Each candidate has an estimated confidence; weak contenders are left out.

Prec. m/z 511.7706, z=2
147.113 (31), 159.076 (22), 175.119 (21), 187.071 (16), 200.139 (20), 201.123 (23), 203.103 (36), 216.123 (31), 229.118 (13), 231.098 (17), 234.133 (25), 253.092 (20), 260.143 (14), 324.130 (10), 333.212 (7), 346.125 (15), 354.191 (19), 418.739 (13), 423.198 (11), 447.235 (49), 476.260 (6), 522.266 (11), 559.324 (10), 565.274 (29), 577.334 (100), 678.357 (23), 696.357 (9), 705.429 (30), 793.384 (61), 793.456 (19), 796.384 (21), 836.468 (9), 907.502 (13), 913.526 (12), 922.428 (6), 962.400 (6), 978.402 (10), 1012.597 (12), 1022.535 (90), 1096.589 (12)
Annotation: 147.113 is y1, 333.212 is y3, 577.334 is y5, 705.429 is y6, 836.468 is y7, 418.739 is y7^2+, 907.502 is y8, 187.071 is b2, 559.324 is y5-H2O, 159.076 is a2, 1022.535 is precursor
Best candidate: DAMKPFSVK (99%)
PTMs: none | Theoretical neutral mass: 1021.5267 Da | Precursor error: -0.0 ppm | Explained intensity: 38% | Cleavages seen: 6 of 8 | Organism: Mus musculus | Measured neutral mass: 1021.527 Da | Order not shown by the fragments: P5-F6, S7-V8

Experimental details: The sample analysed here came from Mus musculus. The study identifies RNA sequence elements in mouse 3′ UTRs that direct transcripts to neurites, using a massively parallel reporter assay in neuronal cell lines. Proteins binding the identified localization elements were found by pull-down with desthiobiotinylated RNA probes from lysates of differentiated CAD or N2a cells, followed by LC-MS/MS. Experimental condition: material: RNA pull-down eluate from differentiated neuronal cell lysate; extract: desthiobiotinylated RNA affinity purification. The enzyme used for digestion was trypsin. The data come from Q Exactive HF. The peak lists were processed by MaxQuant, which moves fragments of known charge to their 1+ m/z.